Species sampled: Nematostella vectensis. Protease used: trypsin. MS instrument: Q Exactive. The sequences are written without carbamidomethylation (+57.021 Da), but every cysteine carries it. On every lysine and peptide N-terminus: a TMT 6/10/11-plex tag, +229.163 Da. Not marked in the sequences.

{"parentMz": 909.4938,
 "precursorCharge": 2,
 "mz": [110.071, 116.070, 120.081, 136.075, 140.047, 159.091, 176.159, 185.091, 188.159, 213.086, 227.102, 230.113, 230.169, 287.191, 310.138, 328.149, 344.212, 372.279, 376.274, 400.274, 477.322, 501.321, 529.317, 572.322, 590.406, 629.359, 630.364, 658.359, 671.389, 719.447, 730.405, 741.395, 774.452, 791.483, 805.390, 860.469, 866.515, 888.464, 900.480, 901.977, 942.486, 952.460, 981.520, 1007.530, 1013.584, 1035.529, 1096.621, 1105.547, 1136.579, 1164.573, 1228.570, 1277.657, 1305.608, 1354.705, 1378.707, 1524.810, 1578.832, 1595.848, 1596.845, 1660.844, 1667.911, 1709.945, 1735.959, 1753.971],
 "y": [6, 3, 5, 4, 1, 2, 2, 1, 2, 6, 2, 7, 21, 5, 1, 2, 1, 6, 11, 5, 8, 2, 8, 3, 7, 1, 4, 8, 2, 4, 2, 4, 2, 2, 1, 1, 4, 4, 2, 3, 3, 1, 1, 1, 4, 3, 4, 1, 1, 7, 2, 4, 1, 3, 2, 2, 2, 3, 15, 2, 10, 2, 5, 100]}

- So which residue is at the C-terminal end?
  It is lysine (K).

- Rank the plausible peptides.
  GIEEM(+15.99)FFELTK
Match confidence: 99%
Other candidates: none close

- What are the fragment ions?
  F immonium 120.081, tag ion 230.169, b(1) 287.191, a(2) 372.279, y(1) 376.274, b(2) 400.274, y(2) 477.322, a(3) 501.321, b(3) 529.317, y(3) 590.406, a(4) 630.364, b(4) 658.359, y(4) 719.447, b(5)-CH4SO 741.395, b(5) 805.390, y(5) 866.515, b(6)-CH4SO 888.464, prec-H2O²⁺ 900.480, b(6) 952.460, y(6) 1013.584, b(7)-CH4SO 1035.529, y(7)-CH4SO 1096.621, b(8)-CH4SO 1164.573, b(8) 1228.570, b(9)-CH4SO 1277.657, y(9)-CH4SO 1354.705, b(10)-CH4SO 1378.707